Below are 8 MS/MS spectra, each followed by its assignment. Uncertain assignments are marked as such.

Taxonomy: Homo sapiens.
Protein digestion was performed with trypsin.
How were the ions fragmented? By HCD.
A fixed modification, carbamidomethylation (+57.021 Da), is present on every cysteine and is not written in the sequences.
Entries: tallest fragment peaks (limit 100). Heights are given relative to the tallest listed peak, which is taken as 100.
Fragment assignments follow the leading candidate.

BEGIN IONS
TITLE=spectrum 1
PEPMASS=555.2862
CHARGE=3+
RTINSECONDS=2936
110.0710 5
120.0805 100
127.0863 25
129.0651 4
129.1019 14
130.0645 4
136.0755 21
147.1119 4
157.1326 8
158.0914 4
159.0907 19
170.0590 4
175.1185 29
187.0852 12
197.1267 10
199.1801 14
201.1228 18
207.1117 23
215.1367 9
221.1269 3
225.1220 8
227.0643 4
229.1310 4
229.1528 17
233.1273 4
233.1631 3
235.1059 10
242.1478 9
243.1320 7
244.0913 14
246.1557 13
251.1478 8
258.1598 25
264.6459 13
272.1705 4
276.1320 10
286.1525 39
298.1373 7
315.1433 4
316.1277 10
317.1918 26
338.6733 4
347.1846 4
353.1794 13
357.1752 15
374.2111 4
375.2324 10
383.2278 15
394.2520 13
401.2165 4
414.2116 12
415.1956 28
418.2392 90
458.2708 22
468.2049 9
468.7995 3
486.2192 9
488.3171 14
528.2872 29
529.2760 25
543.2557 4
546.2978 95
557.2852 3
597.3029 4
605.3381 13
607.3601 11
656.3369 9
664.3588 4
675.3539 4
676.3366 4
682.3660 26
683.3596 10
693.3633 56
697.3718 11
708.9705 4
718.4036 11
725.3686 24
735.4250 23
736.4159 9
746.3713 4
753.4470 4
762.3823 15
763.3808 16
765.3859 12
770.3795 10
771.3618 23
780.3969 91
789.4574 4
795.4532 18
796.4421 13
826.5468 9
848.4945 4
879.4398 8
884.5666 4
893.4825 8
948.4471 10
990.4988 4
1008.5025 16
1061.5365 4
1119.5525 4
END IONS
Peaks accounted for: 120.0805 (imm. F) | 158.0914 (y1-17) | 159.0907 (imm. W) | 175.1185 (y1) | 201.1228 (int(LS)) | 207.1117 (int(SF-28)) | 215.1367 (int(LQ(deam)-28)) | 229.1310 (y2-17) | 235.1059 (int(SF)) | 242.1478 (int(QL)) | 243.1320 (int(LQ(deam))) | 246.1557 (y2) | 258.1598 (a2) | 264.6459 (y5-18^2) | 276.1320 (int(FQ)) | 286.1525 (b2) | 315.1433 (int(WQ)) | 317.1918 (y3) | 338.6733 (y6-17^2) | 347.1846 (y6^2) | 401.2165 (y4-17) | 414.2116 (b3) | 418.2392 (y4) | 486.2192 (int(QLQ(deam)D)) | 528.2872 (y5-18) | 529.2760 (y5-17) | 546.2978 (y5) | 656.3369 (b5) | 675.3539 (y6-18) | 676.3366 (y6-17) | 693.3633 (y6) | 762.3823 (y7-18) | 771.3618 (b6) | 780.3969 (y7) | 893.4825 (y8) | 990.4988 (y9-18) | 1008.5025 (y9)
Best hit: VWQLQ(deam)DLSFQTAAR
ID confidence: 55%
Other possibilities: VWQ(deam)LQDLSFQTAAR 40%
Species: Homo sapiens

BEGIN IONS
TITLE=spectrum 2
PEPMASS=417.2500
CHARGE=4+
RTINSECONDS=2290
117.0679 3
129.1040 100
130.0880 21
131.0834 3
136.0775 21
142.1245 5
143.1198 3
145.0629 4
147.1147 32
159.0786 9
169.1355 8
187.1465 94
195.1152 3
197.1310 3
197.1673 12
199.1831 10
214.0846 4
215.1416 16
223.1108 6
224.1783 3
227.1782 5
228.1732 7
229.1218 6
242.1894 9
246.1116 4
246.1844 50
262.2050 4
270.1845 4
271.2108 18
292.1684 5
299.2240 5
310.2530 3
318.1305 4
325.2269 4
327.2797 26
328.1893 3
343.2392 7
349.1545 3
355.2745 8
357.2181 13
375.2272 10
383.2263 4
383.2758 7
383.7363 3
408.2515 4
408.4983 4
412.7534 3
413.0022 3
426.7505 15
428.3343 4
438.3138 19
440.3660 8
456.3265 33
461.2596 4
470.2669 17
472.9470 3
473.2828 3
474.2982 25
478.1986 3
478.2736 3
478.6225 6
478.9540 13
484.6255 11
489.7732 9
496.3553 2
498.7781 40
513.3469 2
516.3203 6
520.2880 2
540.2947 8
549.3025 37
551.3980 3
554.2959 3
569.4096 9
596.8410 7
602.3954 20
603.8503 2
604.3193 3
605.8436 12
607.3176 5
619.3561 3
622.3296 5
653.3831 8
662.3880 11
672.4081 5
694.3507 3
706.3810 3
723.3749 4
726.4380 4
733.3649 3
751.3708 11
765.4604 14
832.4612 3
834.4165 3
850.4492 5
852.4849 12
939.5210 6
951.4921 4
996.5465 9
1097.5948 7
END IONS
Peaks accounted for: 117.0679 (int(GS-28)) | 129.1040 (y1-18) | 130.0880 (y1-17) | 131.0834 (int(TG-28)) | 136.0775 (imm. Y) | 145.0629 (int(GS)) | 147.1147 (y1) | 159.0786 (int(TG)) | 187.1465 (a2) | 197.1310 (b2-18) | 199.1831 (int(LL-28)) | 215.1416 (b2) | 227.1782 (int(LL)) | 228.1732 (y2-18) | 229.1218 (int(VE)) | 242.1894 (int(IK)) | 246.1116 (int(TGS)) | 246.1844 (y2) | 292.1684 (int(YK)) | 325.2269 (b3-18) | 328.1893 (int(VEV)) | 343.2392 (b3) | 355.2745 (int(IKL)) | 357.2181 (y3-18) | 375.2272 (y3) | 412.7534 (p-18^4) | 413.0022 (p-17^4) | 426.7505 (y7^2) | 438.3138 (b4-18) | 456.3265 (b4) | 461.2596 (y8-18^2) | 470.2669 (y8^2) | 474.2982 (y4) | 478.2736 (int(SYKV)) | 484.6255 (y13^3) | 489.7732 (y9-18^2) | 498.7781 (y9^2) | 540.2947 (y10-18^2) | 549.3025 (y10^2) | 551.3980 (b5-18) | 569.4096 (b5) | 596.8410 (y11-18^2) | 602.3954 (y5) | 605.8436 (y11^2) | 653.3831 (y12-18^2) | 662.3880 (y12^2) | 726.4380 (y13^2) | 765.4604 (y6) | 852.4849 (y7) | 939.5210 (y8) | 996.5465 (y9) | 1097.5948 (y10)
Best hit: TIKLLTGSSYKVEVK
ID confidence: 99%
Theoretical neutral mass: 1664.9713 Da; Bonds covered: 13 of 14; Species: Homo sapiens

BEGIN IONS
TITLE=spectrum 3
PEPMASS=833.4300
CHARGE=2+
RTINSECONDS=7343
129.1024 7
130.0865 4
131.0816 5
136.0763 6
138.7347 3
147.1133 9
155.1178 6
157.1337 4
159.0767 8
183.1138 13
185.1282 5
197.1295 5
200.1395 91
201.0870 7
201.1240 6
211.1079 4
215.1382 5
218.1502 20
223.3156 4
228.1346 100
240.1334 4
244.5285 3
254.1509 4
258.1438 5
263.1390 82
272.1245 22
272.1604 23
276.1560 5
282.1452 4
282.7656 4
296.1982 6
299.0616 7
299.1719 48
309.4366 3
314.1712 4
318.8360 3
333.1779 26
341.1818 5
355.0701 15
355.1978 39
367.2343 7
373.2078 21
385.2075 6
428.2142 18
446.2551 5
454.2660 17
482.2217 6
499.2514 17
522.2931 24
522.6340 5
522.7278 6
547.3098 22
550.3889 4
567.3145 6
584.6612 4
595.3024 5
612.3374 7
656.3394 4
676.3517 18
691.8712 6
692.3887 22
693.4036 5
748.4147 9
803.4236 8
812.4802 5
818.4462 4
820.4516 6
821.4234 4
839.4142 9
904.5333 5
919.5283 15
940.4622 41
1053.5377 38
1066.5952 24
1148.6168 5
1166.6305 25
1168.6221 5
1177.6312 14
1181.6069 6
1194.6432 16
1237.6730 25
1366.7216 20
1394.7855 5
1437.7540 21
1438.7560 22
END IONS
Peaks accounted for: 129.1024 (y1-18) | 130.0865 (y1-17) | 136.0763 (imm. Y) | 147.1133 (y1) | 157.1337 (int(LA-28)) | 185.1282 (int(LA)) | 197.1295 (int(LT-18)) | 200.1395 (a2) | 201.0870 (int(AE)) | 201.1240 (y2-17) | 211.1079 (b2-17) | 215.1382 (int(LT)) | 218.1502 (y2) | 228.1346 (b2) | 272.1245 (int(AEA)) | 282.1452 (b3-17) | 299.1719 (b3) | 314.1712 (int(LAE)) | 333.1779 (y3) | 385.2075 (int(LAEA)) | 428.2142 (b4) | 482.2217 (b5-17) | 499.2514 (b5) | 547.3098 (y5) | 612.3374 (b6) | 676.3517 (y6) | 839.4142 (y7) | 940.4622 (y8) | 1053.5377 (y9) | 1148.6168 (y10-18) | 1166.6305 (y10) | 1237.6730 (y11) | 1366.7216 (y12) | 1437.7540 (y13) | 1438.7560 (y13+i)
Best hit: NLAEALLTYETLDAK selected as M+1
ID confidence: 90%
Theoretical neutral mass: 1663.8669 Da; Bonds covered: 12 of 14; Species: Homo sapiens

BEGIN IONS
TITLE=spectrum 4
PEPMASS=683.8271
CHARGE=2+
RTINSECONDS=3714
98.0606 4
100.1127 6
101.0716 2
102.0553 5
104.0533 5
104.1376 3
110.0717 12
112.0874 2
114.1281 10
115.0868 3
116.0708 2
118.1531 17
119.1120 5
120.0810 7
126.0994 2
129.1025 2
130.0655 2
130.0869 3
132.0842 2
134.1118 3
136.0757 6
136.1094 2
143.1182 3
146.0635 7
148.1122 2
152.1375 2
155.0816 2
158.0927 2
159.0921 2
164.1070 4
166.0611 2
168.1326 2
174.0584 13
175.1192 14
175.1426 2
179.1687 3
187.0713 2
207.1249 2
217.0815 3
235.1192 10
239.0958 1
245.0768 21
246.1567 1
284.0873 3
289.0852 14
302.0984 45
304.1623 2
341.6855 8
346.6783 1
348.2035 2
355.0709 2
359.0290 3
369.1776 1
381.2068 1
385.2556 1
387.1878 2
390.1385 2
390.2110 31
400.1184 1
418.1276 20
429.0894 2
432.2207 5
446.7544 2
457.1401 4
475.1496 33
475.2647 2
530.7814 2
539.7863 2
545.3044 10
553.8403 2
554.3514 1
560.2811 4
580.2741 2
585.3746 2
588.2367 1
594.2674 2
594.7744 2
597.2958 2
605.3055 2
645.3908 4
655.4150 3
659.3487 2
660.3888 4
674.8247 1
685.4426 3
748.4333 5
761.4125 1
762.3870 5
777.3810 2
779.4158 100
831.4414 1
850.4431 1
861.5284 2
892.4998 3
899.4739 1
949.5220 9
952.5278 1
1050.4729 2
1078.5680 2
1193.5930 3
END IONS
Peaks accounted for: 101.0716 (imm. Q) | 102.0553 (imm. E) | 104.0533 (imm. M) | 110.0717 (imm. H) | 112.0874 (imm. R-17) | 146.0635 (a1) | 158.0927 (y1-17) | 174.0584 (b1) | 175.1192 (y1) | 187.0713 (int(EG)) | 207.1249 (int(PH-28)) | 217.0815 (int(DE-28)) | 235.1192 (int(PH)) | 245.0768 (int(DE)) | 284.0873 (int(DEG-18)) | 289.0852 (b2) | 302.0984 (int(DEG)) | 304.1623 (y2) | 341.6855 (y5^2) | 348.2035 (int(IPH)) | 381.2068 (y6-18^2) | 390.2110 (y6^2) | 400.1184 (b3-18) | 418.1276 (b3) | 432.2207 (y3) | 446.7544 (y7^2) | 457.1401 (b4-18) | 475.1496 (b4) | 475.2647 (y8^2) | 530.7814 (y9-18^2) | 539.7863 (y9^2) | 545.3044 (y4) | 588.2367 (b5) | 597.2958 (y10^2) | 605.3055 (int(PHLQE)) | 674.8247 (p-18^2) | 761.4125 (y6-18) | 762.3870 (y6-17) | 779.4158 (y6) | 892.4998 (y7) | 949.5220 (y8) | 1078.5680 (y9) | 1193.5930 (y10)
Best hit: (ac)-MDEGIPHLQER
ID confidence: 99%
Theoretical neutral mass: 1365.6347 Da; Bonds covered: 10 of 10; Species: Homo sapiens

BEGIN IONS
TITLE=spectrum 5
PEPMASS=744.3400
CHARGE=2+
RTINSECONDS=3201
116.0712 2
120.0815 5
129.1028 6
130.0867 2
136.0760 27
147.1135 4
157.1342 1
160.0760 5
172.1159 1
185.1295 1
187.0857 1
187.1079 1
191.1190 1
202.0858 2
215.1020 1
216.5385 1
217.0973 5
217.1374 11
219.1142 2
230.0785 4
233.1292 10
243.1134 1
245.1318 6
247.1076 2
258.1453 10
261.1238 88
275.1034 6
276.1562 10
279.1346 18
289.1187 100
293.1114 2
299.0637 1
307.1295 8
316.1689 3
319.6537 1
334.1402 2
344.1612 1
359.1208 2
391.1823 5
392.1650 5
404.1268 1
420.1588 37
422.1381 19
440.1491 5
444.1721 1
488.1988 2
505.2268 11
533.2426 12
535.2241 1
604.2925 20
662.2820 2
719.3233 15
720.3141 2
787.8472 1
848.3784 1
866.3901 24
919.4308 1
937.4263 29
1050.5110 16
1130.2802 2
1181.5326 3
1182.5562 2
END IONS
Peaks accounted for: 116.0712 (a1) | 120.0815 (imm. F) | 129.1028 (y1-18) | 130.0867 (y1-17) | 136.0760 (imm. Y) | 147.1135 (y1) | 157.1342 (int(LA-28)) | 185.1295 (int(LA)) | 187.1079 (int(DV-28)) | 191.1190 (int(AF-28)) | 215.1020 (int(DV)) | 217.1374 (int(ML-28)) | 219.1142 (int(AF)) | 230.0785 (int(ND)) | 245.1318 (int(ML)) | 258.1453 (y2-18) | 276.1562 (y2) | 279.1346 (a2) | 289.1187 (b2-18) | 307.1295 (b2) | 316.1689 (int(MLA)) | 334.1402 (int(AFD)) | 359.1208 (int(NDE)) | 391.1823 (y3) | 420.1588 (b3-18) | 444.1721 (int(DVND)) | 488.1988 (y4-17) | 505.2268 (y4) | 533.2426 (b4-18) | 604.2925 (y5) | 719.3233 (y6) | 848.3784 (y7-18) | 866.3901 (y7) | 937.4263 (y8) | 1050.5110 (y9)
Best hit: (ac)-TYMLAFDVNDEK
ID confidence: 99%
Theoretical neutral mass: 1486.6650 Da; Bonds covered: 10 of 11; Species: Homo sapiens

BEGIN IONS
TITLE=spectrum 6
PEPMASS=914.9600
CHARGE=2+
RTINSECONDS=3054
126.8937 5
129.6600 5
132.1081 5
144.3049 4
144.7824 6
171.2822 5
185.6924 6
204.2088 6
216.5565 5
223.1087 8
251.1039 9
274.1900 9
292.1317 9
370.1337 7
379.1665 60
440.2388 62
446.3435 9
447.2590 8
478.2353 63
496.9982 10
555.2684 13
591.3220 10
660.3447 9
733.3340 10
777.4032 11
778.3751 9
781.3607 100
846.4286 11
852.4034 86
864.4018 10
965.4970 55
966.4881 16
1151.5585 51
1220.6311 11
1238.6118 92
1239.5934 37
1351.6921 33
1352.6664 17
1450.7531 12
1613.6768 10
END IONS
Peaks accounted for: 223.1087 (a2) | 251.1039 (b2) | 292.1317 (int(YQ)) | 379.1665 (b3) | 440.2388 (y3) | 478.2353 (b4) | 555.2684 (y4) | 591.3220 (b5) | 660.3447 (b6-18) | 781.3607 (y6) | 846.4286 (b7-18) | 852.4034 (y7) | 965.4970 (y8) | 1151.5585 (y9) | 1238.6118 (y10) | 1351.6921 (y11) | 1450.7531 (y12)
Best hit: SYQVISWLAPEDHQR
ID confidence: 99%
Theoretical neutral mass: 1827.8904 Da; Bonds covered: 10 of 14; Species: Homo sapiens

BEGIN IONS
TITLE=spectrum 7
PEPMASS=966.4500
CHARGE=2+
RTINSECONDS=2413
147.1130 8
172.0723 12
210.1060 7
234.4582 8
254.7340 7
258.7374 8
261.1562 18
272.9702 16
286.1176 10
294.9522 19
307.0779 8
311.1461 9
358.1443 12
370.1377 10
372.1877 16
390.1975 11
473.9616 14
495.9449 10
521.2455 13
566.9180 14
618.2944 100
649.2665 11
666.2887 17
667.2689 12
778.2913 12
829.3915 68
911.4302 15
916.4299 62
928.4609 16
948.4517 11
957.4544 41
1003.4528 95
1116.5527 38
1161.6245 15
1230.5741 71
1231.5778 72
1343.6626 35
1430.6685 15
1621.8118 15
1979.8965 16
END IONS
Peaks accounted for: 147.1130 (y1) | 172.0723 (b2) | 261.1562 (y2) | 286.1176 (b3) | 358.1443 (int(PME)) | 370.1377 (b4-17) | 372.1877 (y3-18) | 390.1975 (y3) | 521.2455 (y4) | 618.2944 (y5) | 829.3915 (y7) | 911.4302 (b9-17) | 916.4299 (y8) | 928.4609 (b9) | 957.4544 (p-17^2) | 1003.4528 (y9) | 1116.5527 (y10) | 1230.5741 (y11) | 1231.5778 (y11+i) | 1343.6626 (y12) | 1430.6685 (y13)
Best hit: NGNTNSLNLSSPNPMENK selected as M+1
ID confidence: 85%
Theoretical neutral mass: 1929.8851 Da; Bonds covered: 14 of 17; Species: Homo sapiens

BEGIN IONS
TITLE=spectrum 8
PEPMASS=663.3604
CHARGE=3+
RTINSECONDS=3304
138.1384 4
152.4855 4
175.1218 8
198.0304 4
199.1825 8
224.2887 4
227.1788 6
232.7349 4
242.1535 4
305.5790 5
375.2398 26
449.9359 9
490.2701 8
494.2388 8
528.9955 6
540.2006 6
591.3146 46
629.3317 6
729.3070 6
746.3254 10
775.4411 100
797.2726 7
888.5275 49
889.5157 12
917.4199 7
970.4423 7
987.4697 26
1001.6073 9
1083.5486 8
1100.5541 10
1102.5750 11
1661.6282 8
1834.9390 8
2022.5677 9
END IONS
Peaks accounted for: 175.1218 (y1) | 199.1825 (int(LI-28)) | 227.1788 (int(LI)) | 242.1535 (int(QI)) | 375.2398 (y3) | 490.2701 (y4) | 591.3146 (y5) | 746.3254 (b6) | 775.4411 (y7) | 888.5275 (y8) | 970.4423 (b9-17) | 987.4697 (b9) | 1001.6073 (y9) | 1100.5541 (b10)
Best hit: QQMETQIGALILATDISR
ID confidence: 90%
Theoretical neutral mass: 1987.0408 Da; Bonds covered: 8 of 17; Species: Homo sapiens